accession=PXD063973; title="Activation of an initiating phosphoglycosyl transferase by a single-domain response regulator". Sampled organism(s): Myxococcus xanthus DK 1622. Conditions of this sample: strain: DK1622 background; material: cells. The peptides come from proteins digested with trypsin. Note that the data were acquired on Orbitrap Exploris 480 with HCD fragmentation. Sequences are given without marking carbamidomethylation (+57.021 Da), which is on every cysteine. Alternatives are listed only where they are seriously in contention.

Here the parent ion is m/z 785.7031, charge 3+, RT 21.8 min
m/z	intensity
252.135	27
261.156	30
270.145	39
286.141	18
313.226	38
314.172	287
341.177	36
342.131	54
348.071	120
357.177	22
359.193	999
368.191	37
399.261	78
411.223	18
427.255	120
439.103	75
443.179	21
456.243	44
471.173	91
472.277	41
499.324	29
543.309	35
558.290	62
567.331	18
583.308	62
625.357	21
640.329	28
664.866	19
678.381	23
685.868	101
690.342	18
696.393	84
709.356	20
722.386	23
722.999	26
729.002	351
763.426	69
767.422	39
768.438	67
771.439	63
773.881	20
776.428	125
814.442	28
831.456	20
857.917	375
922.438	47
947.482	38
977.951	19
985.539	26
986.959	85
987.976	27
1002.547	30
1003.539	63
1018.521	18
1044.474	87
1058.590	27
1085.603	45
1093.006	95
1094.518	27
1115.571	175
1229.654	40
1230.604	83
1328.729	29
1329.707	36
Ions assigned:
  709.356 y12²⁺
  857.917 y15²⁺ +PAE
  922.438 y16²⁺ +E
  986.959 y17²⁺ +E
  1044.474 y18²⁺ +D
  1093.006 y19²⁺ +P
  729.002 y19³⁺
  977.951 y17-H2O²⁺
Suggested sequence: GLPDEEPAEESGVEEDDIIRR, 90%
Modified residues: none | Formula: C97H155N27O41 | Explained intensity: 22% | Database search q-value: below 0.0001 | Taxon: Myxococcus xanthus | Residues whose order the peaks leave open: G1-L2, P7-E9, E10-R21